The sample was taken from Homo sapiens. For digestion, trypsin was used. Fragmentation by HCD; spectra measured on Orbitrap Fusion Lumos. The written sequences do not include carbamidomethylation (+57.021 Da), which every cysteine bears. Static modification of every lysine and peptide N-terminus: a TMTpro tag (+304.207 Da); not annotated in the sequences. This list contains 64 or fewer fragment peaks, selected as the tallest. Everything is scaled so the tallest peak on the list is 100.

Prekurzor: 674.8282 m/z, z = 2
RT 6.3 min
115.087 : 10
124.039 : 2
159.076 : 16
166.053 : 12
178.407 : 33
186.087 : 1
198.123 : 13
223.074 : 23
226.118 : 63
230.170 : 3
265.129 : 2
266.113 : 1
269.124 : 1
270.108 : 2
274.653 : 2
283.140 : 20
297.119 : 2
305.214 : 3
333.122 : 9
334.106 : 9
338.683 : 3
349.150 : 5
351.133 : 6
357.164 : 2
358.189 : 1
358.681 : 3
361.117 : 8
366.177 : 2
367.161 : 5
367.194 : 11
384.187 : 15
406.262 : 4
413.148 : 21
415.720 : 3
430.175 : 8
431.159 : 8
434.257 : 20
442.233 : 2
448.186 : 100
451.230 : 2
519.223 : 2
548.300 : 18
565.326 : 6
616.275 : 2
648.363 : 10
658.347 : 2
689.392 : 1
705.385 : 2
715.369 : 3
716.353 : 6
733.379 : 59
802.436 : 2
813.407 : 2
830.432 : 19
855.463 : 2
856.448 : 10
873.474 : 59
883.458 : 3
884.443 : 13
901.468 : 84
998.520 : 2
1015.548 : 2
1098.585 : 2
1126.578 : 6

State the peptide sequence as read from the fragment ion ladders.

For precursor m/z 674.8282 and charge 2+: neutral mass 1347.642 Da.

Stepping through the y ions from the C-terminus, beginning from water plus a proton (19.018):
y1 166.053: +147.035 = M(+15.99)
y2 223.074: +57.021 = G
y3 351.133: +128.059 = Q
y4 448.186: +97.053 = P
y5 519.223: +71.037 = A
y6 616.275: +97.052 = P
Between the last y ion and the whole peptide (MH+): 732.37 = a gap (residues unknown)

b ladder from the N-terminus, baseline proton = 1.007:
b1 434.257: +433.250 = E with the terminal +304.21
b2 548.300: +114.043 = N
b4 733.379: +185.079 = a mass that would fit A + N, or G + Q
b5 830.432: +97.053 = P
b6 901.468: +71.036 = A
b7 998.520: +97.052 = P
b8 1126.578: +128.058 = Q
MH+ - H2O - last b ion: 204.06 = a mass that would fit G + M(+15.99)

What the steps support is EN[185.079]PAPQGM[Oxidation]; they leave the rest open.

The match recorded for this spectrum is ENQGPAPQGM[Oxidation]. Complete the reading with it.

QG weighs 185.080, for the gap of 185.079.
The peptide's calculated mass is 1347.641 Da.

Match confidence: confident
Annotated peaks: y2-CH4SO at 159.076 | y1 at 166.053 | int(QG) at 186.087 | int(PQ-CO) at 198.123 | y2 at 223.074 | int(PQ) at 226.118 | int(QGP) at 283.140 | intact tag at 305.214 | y3-H2O at 333.122 | y3-NH3 at 334.106 | y3 at 351.133 | y4-CH4SO at 384.187 | a1 at 406.262 | y4-H2O at 430.175 | y4-NH3 at 431.159 | b1 at 434.257 | y4 at 448.186 | int(PAPQG) at 451.230 | y5 at 519.223 | b2 at 548.300 | y6 at 616.275 | a3 at 648.363 | b3-H2O at 658.347 | a4 at 705.385 | b4-H2O at 715.369 | b4-NH3 at 716.353 | b4 at 733.379 | a5 at 802.436 | b5-NH3 at 813.407 | b5 at 830.432 | a6 at 873.474 | b6-H2O at 883.458 | b6-NH3 at 884.443 | b6 at 901.468 | b7 at 998.520 | a8 at 1098.585 | b8 at 1126.578